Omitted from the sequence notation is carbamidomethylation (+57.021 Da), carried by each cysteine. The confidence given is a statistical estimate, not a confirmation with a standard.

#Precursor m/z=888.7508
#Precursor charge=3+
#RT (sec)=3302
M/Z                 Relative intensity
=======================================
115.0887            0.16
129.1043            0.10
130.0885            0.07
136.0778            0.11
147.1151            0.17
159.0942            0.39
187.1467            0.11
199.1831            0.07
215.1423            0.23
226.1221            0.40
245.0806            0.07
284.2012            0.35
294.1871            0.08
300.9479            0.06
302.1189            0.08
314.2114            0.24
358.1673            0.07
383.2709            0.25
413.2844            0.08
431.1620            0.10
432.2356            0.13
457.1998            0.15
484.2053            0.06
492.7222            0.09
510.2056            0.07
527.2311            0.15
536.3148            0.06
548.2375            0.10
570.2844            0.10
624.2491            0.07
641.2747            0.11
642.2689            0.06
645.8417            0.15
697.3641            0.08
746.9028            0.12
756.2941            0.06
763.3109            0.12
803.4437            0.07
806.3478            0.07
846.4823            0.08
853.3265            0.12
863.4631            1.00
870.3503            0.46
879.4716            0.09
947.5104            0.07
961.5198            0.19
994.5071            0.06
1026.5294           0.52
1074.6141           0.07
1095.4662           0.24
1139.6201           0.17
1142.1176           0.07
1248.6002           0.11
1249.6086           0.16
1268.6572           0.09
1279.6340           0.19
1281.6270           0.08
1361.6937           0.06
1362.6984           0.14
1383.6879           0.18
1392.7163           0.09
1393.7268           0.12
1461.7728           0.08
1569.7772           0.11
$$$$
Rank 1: VM[+15.9949]HEENNPQWDELYPTEEIFK
Estimated confidence: 99%
Other contenders: none close
Chemical formula: C119H170N28O40S
Monoisotopic mass: 2663.1850 Da
Mass error: +17.1 ppm
From protein: GNAT family N-acetyltransferase (BTBSAS_10190, A0A1D2K000)
Residues: 23-43
Taxon: Brochothrix thermosphacta
Residues whose order the peaks leave open: V1-E5, P15-E17, E18-I19
What each peak is:
y1: 147.12
y2: 294.19
y4: 536.31
y7: 863.46
y7++: 432.24
y8: 1026.53
y9: 1139.62
y10: 1268.66
y11: 1383.69
y12: 1569.78
b5: 642.27
b7: 870.35
b8++: 484.21
b9: 1095.47
b9++: 548.24
b10++: 641.27
b12++: 763.31
y1-H2O: 129.10
y1-NH3: 130.09
b5-H2O: 624.25
b7-NH3: 853.33
int(PQ): 226.12
int(DE): 245.08
int(WD): 302.12
int(DEL): 358.17
int(WDE): 431.16
int(PTEE): 457.20
int(PQWD): 527.23
int(PTEEI): 570.28
immonium Y: 136.08
immonium W: 159.09

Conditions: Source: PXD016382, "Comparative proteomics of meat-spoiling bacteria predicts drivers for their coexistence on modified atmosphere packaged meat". Conditions of this sample: material: bacterial cells; medium: meat simulation medium; time: exponential growth phase. Peptides were generated by digestion with trypsin. Tandem mass spectra were obtained on Q Exactive HF-X by means of HCD fragmentation.